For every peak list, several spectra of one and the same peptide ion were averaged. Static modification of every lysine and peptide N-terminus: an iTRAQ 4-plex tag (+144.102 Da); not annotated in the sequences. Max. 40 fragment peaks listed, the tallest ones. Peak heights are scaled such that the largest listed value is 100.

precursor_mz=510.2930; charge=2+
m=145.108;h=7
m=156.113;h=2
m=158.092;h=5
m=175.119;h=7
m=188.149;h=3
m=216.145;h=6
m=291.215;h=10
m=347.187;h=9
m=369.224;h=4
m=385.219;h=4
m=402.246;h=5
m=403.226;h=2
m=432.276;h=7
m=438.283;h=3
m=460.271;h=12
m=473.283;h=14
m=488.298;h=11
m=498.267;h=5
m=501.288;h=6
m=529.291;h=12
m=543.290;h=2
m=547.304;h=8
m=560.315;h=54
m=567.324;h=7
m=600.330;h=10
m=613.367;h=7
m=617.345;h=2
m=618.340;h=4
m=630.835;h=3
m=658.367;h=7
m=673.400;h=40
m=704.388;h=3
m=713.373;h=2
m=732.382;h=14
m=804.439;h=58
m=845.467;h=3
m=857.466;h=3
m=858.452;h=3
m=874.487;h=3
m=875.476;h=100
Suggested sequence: AMLSANIR 0.99
PTMs: only the fixed ones
Elemental formula: C40[13C]3H78N13[15N]O12S
Theoretical neutral mass: 1018.5715 Da
Order taken from the database: none
Annotated peaks: whole tag at 145.108, y1-NH3 at 158.092, y1 at 175.119, a1 at 188.149, b1 at 216.145, b2 at 347.187, y3-NH3 at 385.219, y3 at 402.246, a3 at 432.276, b3 at 460.271, y4 at 473.283, parent-H2O²⁺ at 501.288, b4-H2O at 529.291, y5-NH3 at 543.290, b4 at 547.304, y5 at 560.315, b5-H2O at 600.330, b5 at 618.340, y6 at 673.400, a6 at 704.388, b6 at 732.382, y7 at 804.439, b7 at 845.467

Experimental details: Source species: Plasmodium falciparum. Ion dissociation was performed by HCD.